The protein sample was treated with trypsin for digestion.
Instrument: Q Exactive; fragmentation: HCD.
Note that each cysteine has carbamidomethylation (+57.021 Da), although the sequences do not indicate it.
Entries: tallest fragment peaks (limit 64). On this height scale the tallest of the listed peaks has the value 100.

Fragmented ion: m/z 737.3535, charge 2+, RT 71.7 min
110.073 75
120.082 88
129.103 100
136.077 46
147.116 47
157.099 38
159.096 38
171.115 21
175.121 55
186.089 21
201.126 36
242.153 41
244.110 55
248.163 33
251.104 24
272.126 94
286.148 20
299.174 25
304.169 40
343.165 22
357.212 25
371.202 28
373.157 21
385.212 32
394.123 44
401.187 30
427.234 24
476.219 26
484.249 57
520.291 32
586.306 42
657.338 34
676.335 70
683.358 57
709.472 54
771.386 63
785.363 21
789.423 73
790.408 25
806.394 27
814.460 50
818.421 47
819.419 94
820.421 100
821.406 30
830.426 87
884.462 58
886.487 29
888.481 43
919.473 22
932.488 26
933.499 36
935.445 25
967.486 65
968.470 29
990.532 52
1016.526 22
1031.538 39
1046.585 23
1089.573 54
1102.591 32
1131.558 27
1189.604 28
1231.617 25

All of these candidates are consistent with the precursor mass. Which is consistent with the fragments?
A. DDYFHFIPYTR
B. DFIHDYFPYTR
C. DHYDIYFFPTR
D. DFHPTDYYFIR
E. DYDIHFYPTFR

E, sequence DYDIHFYPTFR.

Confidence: 99%
What each peak is: {"120.082": "immonium F", "830.426": "y6", "110.073": "immonium H", "967.486": "y7", "484.249": "y7 2+", "683.358": "y5", "175.121": "y1", "136.077": "immonium Y", "394.123": "b3", "520.291": "y4", "251.104": "a2"}